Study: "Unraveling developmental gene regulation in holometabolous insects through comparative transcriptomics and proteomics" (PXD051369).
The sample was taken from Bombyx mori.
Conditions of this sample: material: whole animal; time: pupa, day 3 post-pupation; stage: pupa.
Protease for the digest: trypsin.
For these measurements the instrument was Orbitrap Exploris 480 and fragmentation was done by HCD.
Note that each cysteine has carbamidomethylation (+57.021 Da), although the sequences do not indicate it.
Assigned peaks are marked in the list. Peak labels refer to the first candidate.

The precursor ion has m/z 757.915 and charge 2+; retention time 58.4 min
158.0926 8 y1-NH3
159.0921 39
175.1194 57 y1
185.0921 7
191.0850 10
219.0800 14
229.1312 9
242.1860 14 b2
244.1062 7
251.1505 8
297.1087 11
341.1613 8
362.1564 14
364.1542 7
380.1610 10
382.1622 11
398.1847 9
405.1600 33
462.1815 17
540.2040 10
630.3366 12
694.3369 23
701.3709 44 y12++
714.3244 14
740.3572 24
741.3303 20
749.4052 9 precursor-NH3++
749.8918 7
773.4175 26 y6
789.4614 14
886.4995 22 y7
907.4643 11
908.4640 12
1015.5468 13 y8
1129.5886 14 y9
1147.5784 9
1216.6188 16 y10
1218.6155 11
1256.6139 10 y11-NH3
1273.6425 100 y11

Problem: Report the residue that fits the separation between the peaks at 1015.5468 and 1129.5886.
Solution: With a residue mass of 114.0429, asparagine (N) matches the gap of 114.0418.

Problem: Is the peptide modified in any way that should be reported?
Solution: No, there is none to report.

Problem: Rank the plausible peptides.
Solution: LKGSNEINEELLR
Confidence: firm

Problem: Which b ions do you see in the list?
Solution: b2.

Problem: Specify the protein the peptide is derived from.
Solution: Aromatic-L-amino-acid decarboxylase (692675, A0A8R2GD55), residues 423 to 435 (shared; other genes: 1).

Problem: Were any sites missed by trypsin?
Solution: 1: after K2.